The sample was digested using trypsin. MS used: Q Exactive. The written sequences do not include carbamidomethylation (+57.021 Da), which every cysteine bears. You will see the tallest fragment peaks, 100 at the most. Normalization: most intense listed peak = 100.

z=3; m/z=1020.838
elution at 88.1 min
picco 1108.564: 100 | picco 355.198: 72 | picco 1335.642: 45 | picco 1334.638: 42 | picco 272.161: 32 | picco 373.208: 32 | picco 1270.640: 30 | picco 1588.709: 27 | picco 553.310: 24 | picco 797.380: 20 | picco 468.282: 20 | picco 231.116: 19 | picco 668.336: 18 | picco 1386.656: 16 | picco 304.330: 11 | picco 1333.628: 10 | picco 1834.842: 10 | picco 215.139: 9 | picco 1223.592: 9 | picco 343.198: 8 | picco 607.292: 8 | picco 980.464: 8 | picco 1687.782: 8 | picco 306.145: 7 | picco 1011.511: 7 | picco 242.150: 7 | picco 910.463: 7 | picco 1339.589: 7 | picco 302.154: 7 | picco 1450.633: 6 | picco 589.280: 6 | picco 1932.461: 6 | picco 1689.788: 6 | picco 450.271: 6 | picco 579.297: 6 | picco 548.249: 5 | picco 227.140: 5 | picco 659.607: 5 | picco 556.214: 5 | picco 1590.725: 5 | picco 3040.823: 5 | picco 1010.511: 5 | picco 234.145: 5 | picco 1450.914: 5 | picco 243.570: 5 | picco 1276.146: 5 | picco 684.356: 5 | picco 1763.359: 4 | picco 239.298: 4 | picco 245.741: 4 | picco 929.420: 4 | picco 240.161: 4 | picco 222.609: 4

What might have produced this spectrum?
SALTIQFIQSHFVSDYDPTIEDSYRK (0.99)

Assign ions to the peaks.
- 215.139: int LT
- 242.150: int IQ
- 272.161: b3
- 343.198: int TIQ
- 355.198: b4-H2O
- 373.208: b4
- 468.282: b5-H2O
- 553.310: y4
- 668.336: y5
- 797.380: y6
- 910.463: y7
- 1011.511: y8
- 1108.564: y9
- 1223.592: y10
- 1335.642: y22-H2O++
- 1386.656: y11
- 1588.709: y13
- 1687.782: y14
- 1834.842: y15

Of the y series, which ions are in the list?
y4, y5, y6, y7, y8, y9, y10, y11, y13, y14 and y15.

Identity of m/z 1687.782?
For m/z 1687.782, the assignment is y14: the last 14 residues (VSDYDPTIEDSYRK), charge 1+.

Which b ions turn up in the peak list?
b3 and b4.

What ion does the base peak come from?
What appears at m/z 1108.564 is y9, namely the last 9 residues (PTIEDSYRK), charge 1+.